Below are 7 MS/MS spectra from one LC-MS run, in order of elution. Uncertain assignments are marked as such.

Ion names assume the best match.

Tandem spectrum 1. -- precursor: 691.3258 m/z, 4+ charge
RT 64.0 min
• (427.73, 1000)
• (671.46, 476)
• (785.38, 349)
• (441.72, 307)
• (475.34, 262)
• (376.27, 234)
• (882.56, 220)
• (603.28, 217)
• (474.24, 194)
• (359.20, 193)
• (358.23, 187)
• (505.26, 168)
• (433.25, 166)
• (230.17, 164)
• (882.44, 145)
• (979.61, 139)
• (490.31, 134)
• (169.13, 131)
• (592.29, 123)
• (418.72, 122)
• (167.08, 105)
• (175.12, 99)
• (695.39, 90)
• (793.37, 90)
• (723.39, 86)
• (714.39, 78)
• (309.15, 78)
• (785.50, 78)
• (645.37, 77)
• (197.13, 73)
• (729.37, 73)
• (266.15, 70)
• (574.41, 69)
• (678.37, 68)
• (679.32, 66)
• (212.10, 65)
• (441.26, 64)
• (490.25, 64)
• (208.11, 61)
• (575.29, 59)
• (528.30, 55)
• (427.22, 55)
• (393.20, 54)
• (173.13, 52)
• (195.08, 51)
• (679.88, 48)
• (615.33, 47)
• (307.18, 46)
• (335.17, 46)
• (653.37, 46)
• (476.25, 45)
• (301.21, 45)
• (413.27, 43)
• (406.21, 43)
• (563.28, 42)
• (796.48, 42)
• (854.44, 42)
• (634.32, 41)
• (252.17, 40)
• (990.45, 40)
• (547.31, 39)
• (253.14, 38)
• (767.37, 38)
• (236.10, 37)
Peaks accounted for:
mz,ion
175.12,y1 +R
359.20,y3 +PS
301.21,b1 +[+229.1629]-A
358.23,b2 +G
505.26,b3 +M[+15.9949]
592.29,b4 +S
679.32,b5 +S
793.37,b6 +N
695.39,y6-H3PO4
433.25,y8-H3PO4^2
547.31,y10-H3PO4^2
645.37,y12-H3PO4^2
441.26,b3-CH4SO
528.30,b4-CH4SO
615.33,b5-CH4SO
729.37,b6-CH4SO
990.45,b8-H2O
230.17,whole tag
Peptide call: [+229.1629]-AGM[+15.9949]SSNQSISS[+79.9663]PVLDAVPRT[+79.9663]PSR
ID confidence: uncertain
Alternatives: [+229.1629]-AGM[+15.9949]SSNQS[+79.9663]ISSPVLDAVPRT[+79.9663]PSR - outside chance; [+229.1629]-AGM[+15.9949]SSNQSIS[+79.9663]SPVLDAVPRT[+79.9663]PSR - outside chance

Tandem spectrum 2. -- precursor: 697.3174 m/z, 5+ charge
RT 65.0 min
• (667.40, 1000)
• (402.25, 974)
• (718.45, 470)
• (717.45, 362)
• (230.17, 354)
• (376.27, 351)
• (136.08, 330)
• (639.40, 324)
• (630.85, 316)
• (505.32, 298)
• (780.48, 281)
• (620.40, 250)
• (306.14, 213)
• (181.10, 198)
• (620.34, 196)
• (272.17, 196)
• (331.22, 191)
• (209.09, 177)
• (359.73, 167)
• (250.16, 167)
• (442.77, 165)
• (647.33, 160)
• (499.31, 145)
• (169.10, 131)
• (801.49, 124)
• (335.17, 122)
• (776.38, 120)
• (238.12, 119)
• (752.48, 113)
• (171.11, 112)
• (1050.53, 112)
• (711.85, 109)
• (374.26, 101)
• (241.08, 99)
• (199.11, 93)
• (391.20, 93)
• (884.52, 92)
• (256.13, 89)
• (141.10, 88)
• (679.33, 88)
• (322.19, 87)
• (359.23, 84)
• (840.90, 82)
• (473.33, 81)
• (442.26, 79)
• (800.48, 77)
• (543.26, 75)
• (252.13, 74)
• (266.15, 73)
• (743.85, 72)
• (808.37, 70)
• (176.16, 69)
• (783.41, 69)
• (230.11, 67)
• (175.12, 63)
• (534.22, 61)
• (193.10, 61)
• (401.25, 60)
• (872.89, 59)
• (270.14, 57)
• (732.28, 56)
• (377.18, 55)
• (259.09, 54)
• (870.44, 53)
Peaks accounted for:
mz,ion
376.27,y1 +K[+229.1629]
505.32,y2 +E
620.34,y3 +D
783.41,y4 +Y
870.44,y5 +S
679.33,y9^2
743.85,y10^2 +E
808.37,y11^2 +E
872.89,y12^2 +E
331.22,b1 +[+229.1629]-T
402.25,b2 +A
499.31,b3 +P
667.40,b5 +PA
780.48,b6 +L
1050.53,y7-CH4SO
647.33,y9-CH4SO^2
711.85,y10-CH4SO^2
776.38,y11-CH4SO^2
840.90,y12-CH4SO^2
374.26,a2
639.40,a5
752.48,a6
266.15,int. APP
136.08,imm(Y)
230.17,whole tag
Peptide call: [+229.1629]-TAPPALPT[+79.9663]GYDSEEEEESRPM[+15.9949]SYDEK[+229.1629]
ID confidence: uncertain
Alternatives: [+229.1629]-TAPPALPTGYDS[+79.9663]EEEEESRPM[+15.9949]SYDEK[+229.1629] - outside chance; [+229.1629]-TAPPALPTGY[+79.9663]DSEEEEESRPM[+15.9949]SYDEK[+229.1629] - outside chance

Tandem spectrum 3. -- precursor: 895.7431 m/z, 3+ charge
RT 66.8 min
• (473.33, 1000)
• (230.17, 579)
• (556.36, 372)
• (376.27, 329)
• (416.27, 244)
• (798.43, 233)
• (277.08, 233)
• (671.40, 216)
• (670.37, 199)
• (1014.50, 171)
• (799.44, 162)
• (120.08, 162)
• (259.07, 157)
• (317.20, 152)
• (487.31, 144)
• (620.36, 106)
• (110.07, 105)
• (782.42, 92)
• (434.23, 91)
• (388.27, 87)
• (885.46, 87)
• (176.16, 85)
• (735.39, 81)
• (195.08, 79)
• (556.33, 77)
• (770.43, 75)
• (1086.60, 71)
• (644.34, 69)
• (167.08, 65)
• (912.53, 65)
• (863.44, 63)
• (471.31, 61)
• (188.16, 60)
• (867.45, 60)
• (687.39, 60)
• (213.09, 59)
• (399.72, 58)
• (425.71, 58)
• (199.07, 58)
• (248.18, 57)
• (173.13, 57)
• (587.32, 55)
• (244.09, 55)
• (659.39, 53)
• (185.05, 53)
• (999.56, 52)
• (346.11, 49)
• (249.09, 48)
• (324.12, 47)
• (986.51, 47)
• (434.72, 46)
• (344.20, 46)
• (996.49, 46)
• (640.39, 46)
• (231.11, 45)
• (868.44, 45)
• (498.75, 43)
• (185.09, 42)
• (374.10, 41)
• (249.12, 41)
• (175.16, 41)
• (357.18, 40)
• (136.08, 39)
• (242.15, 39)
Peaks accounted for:
mz,ion
376.27,y1 +K[+229.1629]
473.33,y2 +P
620.36,y3 +M[+15.9949]
735.39,y4 +D
863.44,y5 +Q
317.20,b1 +[+229.1629]-S
416.27,b2 +V
487.31,b3 +A
556.36,y3-CH4SO
799.44,y5-CH4SO
912.53,y6-CH4SO
999.56,y7-CH4SO
1086.60,y8-CH4SO
556.33,b4-H3PO4
670.37,b5-H3PO4
798.43,b6-H3PO4
885.46,b7-H3PO4
1014.50,b8-H3PO4
388.27,a2
242.15,int. LQ
244.09,int. QD
249.09,int. EM[+15.9949]-CO
259.07,int. EM[+15.9949]-H2O
277.08,int. EM[+15.9949]
357.18,int. LQD
120.08,imm(F)
230.17,whole tag
Peptide call: [+229.1629]-SVAS[+79.9663]NQSEM[+15.9949]EFSSLQDM[+15.9949]PK[+229.1629]
ID confidence: secure
PTMs: a TMT 6/10/11-plex tag on the N-terminus, phosphorylation on S4, oxidation on M9, oxidation on M17 and a TMT 6/10/11-plex tag on K19 | Calculated monoisotopic mass: 2684.2116 Da | Precursor mass error: -1.6 ppm | Cleavages seen: 8 of 18

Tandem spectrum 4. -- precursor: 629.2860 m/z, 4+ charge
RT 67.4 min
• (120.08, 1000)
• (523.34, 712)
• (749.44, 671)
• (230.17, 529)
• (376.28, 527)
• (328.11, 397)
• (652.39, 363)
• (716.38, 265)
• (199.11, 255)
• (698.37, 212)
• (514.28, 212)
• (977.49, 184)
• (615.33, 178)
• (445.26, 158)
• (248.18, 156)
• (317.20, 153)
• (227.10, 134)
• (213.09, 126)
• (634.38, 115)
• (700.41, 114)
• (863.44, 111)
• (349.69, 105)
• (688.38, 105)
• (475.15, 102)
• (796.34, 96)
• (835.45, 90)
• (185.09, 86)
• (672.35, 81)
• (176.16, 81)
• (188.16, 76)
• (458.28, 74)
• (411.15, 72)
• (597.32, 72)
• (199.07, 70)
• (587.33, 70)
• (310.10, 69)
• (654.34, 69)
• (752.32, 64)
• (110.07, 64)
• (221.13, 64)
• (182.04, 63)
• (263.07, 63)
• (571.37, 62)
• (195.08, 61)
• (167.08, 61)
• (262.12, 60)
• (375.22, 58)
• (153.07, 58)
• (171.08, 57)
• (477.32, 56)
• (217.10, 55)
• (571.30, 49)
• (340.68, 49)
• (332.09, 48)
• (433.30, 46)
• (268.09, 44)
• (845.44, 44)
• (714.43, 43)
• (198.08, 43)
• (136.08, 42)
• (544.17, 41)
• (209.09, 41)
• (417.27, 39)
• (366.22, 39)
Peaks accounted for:
mz,ion
376.28,y1 +K[+229.1629]
523.34,y2 +F
652.39,y3 +E
749.44,y4 +P
375.22,y4^2
317.20,b1 +[+229.1629]-S
445.26,b2 +Q
634.38,y3-H2O
366.22,y4-H2O^2
514.28,b3-H3PO4
615.33,b4-H3PO4
716.38,b5-H3PO4
796.34,b5-H2O
863.44,b6-H3PO4
977.49,b7-H3PO4
417.27,a2
185.09,int. PD-CO
199.11,int. EP-CO
209.09,int. EP-H2O
213.09,int. PD
227.10,int. EP
262.12,int. FN
263.07,int. DM[+15.9949]
328.11,int. PDD
475.15,int. PDDM[+15.9949]
120.08,imm(F)
230.17,whole tag
Peptide call: [+229.1629]-SQS[+79.9663]TTFNPDDM[+15.9949]SEPEFK[+229.1629]
ID confidence: probable
Alternatives: [+229.1629]-SQST[+79.9663]TFNPDDM[+15.9949]SEPEFK[+229.1629] - outside chance
PTMs: a TMT 6/10/11-plex tag on the N-terminus, phosphorylation on S3, oxidation on M11 and a TMT 6/10/11-plex tag on K17 | Calculated monoisotopic mass: 2513.1075 Da | Precursor mass error: +2.9 ppm | Cleavages seen: 6 of 16

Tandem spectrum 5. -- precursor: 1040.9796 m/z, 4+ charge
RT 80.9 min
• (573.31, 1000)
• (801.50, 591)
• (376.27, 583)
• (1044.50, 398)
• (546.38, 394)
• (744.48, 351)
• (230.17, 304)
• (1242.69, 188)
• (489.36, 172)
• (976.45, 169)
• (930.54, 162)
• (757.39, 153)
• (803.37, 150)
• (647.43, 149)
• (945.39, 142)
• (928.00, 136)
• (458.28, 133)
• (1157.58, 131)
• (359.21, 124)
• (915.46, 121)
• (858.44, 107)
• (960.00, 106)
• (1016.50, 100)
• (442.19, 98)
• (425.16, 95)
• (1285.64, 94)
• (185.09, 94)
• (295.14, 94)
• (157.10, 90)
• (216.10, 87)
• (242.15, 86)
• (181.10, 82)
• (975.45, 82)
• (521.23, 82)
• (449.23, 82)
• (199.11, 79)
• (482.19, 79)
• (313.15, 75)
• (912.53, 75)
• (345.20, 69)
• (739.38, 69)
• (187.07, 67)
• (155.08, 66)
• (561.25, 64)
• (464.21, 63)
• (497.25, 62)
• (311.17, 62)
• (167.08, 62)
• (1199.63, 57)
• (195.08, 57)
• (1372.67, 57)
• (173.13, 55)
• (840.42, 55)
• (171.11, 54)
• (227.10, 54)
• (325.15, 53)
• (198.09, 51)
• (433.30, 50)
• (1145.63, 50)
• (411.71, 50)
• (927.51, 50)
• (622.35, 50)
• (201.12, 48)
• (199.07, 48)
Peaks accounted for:
mz,ion
376.27,y1 +K[+229.1629]
489.36,y2 +L
546.38,y3 +G
647.43,y4 +T
744.48,y5 +P
801.50,y6 +G
930.54,y7 +E
1145.63,y9 +SQ
1242.69,y10 +P
359.21,b1 +[+229.1629]-E
458.28,b2 +V
573.31,b3 +D
757.39,b5 +PS
858.44,b6 +T
915.46,b7 +G
1044.50,b8 +E
1157.58,b9 +L
1285.64,b10 +Q
1372.67,b11 +S
912.53,y7-H2O
739.38,b5-H2O
840.42,b6-H2O
1016.50,a8
155.08,int. GP
157.10,int. PS-CO
167.08,int. PS-H2O
171.11,int. GL
173.13,int. SL-CO
181.10,int. PT-H2O
185.09,int. PS
187.07,int. GE
198.09,int. QS-H2O
199.11,int. PT
201.12,int. SL
216.10,int. QS
227.10,int. PE
242.15,int. LQ
295.14,int. PSQ-H2O
313.15,int. PSQ
442.19,int. PSQE
230.17,whole tag
Peptide call: [+229.1629]-EVDPSTGELQSLQM[+15.9949]PESEGPS[+79.9663]S[+79.9663]LDPSQEGPTGLK[+229.1629]
ID confidence: outside chance
Alternatives: [+229.1629]-EVDPSTGELQSLQM[+15.9949]PES[+79.9663]EGPS[+79.9663]SLDPSQEGPTGLK[+229.1629] - outside chance; [+229.1629]-EVDPSTGELQSLQM[+15.9949]PES[+79.9663]EGPSS[+79.9663]LDPSQEGPTGLK[+229.1629] - outside chance

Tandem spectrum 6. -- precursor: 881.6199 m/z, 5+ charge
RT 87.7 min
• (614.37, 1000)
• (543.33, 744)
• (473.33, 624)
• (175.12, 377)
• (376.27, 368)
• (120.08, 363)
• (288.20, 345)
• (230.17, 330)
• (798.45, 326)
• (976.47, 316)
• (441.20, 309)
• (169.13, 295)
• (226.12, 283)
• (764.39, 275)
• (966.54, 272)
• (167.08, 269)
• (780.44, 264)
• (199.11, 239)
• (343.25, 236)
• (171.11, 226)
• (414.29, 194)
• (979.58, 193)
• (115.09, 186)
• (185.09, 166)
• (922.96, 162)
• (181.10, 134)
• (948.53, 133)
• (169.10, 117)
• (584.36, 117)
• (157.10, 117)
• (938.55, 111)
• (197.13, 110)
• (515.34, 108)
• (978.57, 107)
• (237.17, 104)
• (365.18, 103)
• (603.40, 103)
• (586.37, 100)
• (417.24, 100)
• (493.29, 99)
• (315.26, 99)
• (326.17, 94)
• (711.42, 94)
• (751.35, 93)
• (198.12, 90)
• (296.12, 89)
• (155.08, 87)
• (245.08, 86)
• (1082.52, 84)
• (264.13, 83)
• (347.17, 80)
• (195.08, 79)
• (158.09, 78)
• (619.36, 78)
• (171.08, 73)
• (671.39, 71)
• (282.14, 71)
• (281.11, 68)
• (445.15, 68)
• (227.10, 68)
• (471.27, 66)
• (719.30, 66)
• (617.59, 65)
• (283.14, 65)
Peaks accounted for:
mz,ion
175.12,y1 +R
288.20,y2 +L
417.24,y3 +E
764.39,y6 +FAE
976.47,y8 +PD
343.25,b1 +[+229.1629]-L
414.29,b2 +A
543.33,b3 +E
614.37,b4 +A
711.42,b5 +P
798.45,b6 +S
966.54,b8 +PA
158.09,y1-NH3
922.96,y17-H3PO4^2
780.44,b6-H2O
948.53,b8-H2O
315.26,a1
515.34,a3
586.37,a4
938.55,a8
155.08,int. GP
157.10,int. PS-CO
167.08,int. PS-H2O
169.10,int. AP
169.13,int. PV-CO
171.11,int. LG
181.10,int. PT-H2O
185.09,int. PS
197.13,int. PV
198.12,int. PQ-CO
199.11,int. PT
226.12,int. PQ
245.08,int. ED
264.13,int. PSP-H2O
282.14,int. PSP
283.14,int. GPQ
326.17,int. PVE
441.20,int. PVED
120.08,imm(F)
230.17,whole tag
Peptide call: [+229.1629]-LAEAPSPAPT[+79.9663]PSPTPVEDLGPQTSTSPGRLS[+79.9663]PDFAEELR
ID confidence: outside chance
Alternatives: [+229.1629]-LAEAPSPAPTPS[+79.9663]PTPVEDLGPQTSTSPGRLS[+79.9663]PDFAEELR - outside chance; [+229.1629]-LAEAPSPAPTPSPT[+79.9663]PVEDLGPQTSTSPGRLS[+79.9663]PDFAEELR - outside chance; [+229.1629]-LAEAPSPAPT[+79.9663]PSPTPVEDLGPQTSTS[+79.9663]PGRLSPDFAEELR - outside chance

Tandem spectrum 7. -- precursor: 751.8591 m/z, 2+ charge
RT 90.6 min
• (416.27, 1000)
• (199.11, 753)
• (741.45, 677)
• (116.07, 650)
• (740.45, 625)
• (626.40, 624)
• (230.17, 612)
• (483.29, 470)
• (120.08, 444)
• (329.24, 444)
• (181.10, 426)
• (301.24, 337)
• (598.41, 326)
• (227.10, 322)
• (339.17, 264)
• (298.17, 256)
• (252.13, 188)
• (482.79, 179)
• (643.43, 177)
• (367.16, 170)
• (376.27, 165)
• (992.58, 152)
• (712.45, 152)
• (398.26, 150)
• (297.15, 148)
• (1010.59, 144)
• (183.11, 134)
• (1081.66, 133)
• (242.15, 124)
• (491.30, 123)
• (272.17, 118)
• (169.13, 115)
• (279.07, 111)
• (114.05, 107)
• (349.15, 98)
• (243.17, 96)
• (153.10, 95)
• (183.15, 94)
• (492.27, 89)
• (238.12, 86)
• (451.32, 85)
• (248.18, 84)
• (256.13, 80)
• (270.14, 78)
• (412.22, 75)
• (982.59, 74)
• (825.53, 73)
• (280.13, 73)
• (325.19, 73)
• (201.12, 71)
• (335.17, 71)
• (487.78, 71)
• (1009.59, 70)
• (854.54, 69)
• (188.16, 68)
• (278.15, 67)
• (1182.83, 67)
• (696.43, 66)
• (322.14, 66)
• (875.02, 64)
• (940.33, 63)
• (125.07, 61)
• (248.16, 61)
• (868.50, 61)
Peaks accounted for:
mz,ion
116.07,y1 +P
329.24,b1 +[+229.1629]-V
416.27,b2 +S
626.40,b4 +PL
740.45,b5 +N
199.11,y2-H3PO4
279.07,y2-H2O
298.17,y3-H3PO4
398.26,b2-H2O
1009.59,b8-H3PO4
301.24,a1
598.41,a4
712.45,a5
325.19,int. PLN
412.22,int. SPLN
230.17,whole tag
Peptide call: [+229.1629]-VSPLNLS[+79.9663]SVT[+79.9663]P
ID confidence: favoured
Alternatives: [+229.1629]-VSPLNLSS[+79.9663]VT[+79.9663]P - outside chance

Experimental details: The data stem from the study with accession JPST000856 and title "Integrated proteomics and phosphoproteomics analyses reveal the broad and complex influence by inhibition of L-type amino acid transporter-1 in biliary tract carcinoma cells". Sample from Homo sapiens. Conditions of this sample: strain: KKU-100; material: biliary tract cancer cells; extract: IMAC phosphopeptide enrichment. Digestion of the proteins employed trypsin. The mass spectrometer was Q Exactive.